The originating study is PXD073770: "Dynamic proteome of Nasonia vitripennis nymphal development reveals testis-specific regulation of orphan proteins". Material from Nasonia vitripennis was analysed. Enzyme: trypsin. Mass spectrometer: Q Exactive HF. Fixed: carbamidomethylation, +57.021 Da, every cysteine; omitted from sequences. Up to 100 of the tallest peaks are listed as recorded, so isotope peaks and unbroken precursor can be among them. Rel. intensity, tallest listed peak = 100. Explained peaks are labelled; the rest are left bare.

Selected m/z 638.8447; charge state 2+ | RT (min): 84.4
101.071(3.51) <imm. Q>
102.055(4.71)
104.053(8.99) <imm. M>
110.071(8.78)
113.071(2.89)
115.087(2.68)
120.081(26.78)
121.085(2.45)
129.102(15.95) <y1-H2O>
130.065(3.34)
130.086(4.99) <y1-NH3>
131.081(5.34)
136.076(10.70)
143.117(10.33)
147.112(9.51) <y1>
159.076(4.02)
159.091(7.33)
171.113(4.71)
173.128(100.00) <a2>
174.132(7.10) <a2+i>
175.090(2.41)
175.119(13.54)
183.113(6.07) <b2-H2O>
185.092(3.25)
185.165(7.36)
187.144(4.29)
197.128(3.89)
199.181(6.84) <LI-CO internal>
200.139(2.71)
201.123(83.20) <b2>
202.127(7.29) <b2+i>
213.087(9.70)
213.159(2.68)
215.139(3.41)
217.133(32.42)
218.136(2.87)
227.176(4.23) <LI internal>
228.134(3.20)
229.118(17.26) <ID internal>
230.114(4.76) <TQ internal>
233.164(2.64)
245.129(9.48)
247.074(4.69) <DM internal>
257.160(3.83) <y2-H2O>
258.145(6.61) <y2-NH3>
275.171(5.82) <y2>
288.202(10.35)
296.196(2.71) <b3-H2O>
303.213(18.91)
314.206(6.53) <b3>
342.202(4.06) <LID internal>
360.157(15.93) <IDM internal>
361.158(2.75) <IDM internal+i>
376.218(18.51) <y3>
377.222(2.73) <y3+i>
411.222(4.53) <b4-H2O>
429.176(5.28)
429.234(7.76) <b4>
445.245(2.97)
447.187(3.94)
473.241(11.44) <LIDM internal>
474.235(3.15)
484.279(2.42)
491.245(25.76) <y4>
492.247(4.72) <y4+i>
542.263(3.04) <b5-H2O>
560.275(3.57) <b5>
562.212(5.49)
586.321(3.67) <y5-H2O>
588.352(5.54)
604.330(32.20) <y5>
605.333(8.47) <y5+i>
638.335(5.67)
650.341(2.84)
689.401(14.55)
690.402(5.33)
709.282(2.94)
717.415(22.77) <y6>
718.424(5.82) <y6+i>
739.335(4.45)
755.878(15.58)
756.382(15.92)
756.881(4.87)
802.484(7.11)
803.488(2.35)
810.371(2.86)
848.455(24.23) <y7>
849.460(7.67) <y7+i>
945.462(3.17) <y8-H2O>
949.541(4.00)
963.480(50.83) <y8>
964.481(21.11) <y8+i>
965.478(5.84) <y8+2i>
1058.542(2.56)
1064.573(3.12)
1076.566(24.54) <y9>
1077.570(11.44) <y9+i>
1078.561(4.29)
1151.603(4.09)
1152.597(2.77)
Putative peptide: SLIDMIIDTQK (confidence 0.99)
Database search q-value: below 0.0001; Protein's organism: Nasonia vitripennis; Precursor neutral mass: 1275.675 Da